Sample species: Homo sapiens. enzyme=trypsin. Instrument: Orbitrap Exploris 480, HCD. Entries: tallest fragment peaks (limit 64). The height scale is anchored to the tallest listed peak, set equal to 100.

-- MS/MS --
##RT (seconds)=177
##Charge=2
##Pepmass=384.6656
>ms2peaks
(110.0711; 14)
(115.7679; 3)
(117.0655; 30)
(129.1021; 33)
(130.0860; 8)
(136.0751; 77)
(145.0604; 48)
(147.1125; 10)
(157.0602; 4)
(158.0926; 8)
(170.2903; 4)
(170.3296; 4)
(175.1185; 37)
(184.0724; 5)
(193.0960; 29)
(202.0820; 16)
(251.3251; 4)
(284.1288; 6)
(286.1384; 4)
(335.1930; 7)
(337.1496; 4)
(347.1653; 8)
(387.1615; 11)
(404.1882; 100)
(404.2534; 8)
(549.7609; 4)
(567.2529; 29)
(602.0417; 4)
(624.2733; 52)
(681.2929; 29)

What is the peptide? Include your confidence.
SGGYGGDR, confident, 99%

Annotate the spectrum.
404.19  y(4)+
136.08  immonium Y
624.27  y(6)+
145.06  b(2)+
175.12  y(1)+
117.07  a(2)+
681.29  y(7)+
567.25  y(5)+
202.08  b(3)+
387.16  y(4)-NH3+
158.09  y(1)-NH3+
347.17  y(3)+
284.13  y(5)++
184.07  b(3)-H2O+

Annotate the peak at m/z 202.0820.
The m/z 202.0820 peak is b(3)+, meaning the first 3 residues (SGG), charge 1+.

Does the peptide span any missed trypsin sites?
No.

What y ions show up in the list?
y1, y3, y4, y5, y6 and y7.